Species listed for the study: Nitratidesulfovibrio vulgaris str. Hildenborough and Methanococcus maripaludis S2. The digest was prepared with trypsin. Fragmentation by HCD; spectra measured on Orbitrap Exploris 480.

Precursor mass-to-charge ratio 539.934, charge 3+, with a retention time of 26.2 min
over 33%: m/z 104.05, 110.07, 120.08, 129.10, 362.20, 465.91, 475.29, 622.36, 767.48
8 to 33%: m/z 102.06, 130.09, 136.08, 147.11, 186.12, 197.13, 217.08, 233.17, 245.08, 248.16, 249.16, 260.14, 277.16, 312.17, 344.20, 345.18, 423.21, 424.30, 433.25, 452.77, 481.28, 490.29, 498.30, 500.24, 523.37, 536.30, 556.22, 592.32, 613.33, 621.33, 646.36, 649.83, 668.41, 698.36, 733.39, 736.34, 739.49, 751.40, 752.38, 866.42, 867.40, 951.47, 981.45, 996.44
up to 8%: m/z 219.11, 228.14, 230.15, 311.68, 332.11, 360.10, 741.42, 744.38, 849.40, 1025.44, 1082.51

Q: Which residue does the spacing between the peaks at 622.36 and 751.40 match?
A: Spacing 129.04 -> glutamate (E), residue mass 129.04.

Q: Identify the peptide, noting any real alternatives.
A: MKYLTDDEFINTK
Est. probability: 99%
Alternatives: none

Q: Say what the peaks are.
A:
  102.06 immonium E
  104.05 immonium M
  120.08 immonium F
  129.10 y1-H2O
  130.09 y1-NH3
  136.08 immonium Y
  147.11 y1
  217.08 int. TD
  228.14 int. IN
  230.15 y2-H2O
  245.08 int. DE
  248.16 y2
  249.16 int. YL-CO
  260.14 b2
  277.16 int. YL
  311.68 y5^2+
  332.11 int. TDD
  344.20 y3-H2O
  345.18 y3-NH3
  360.10 int. DDE
  362.20 y3
  423.21 b3
  475.29 y4
  536.30 b4
  622.36 y5
  733.39 y6-H2O
  736.34 b12^2+
  751.40 y6
  752.38 b6
  866.42 y7
  867.40 b7
  981.45 y8
  996.44 b8
  1082.51 y9

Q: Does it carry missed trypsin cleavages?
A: Yes, 1: after K2.

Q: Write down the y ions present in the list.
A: y1, y2, y3, y4, y5, y6, y7, y8 and y9.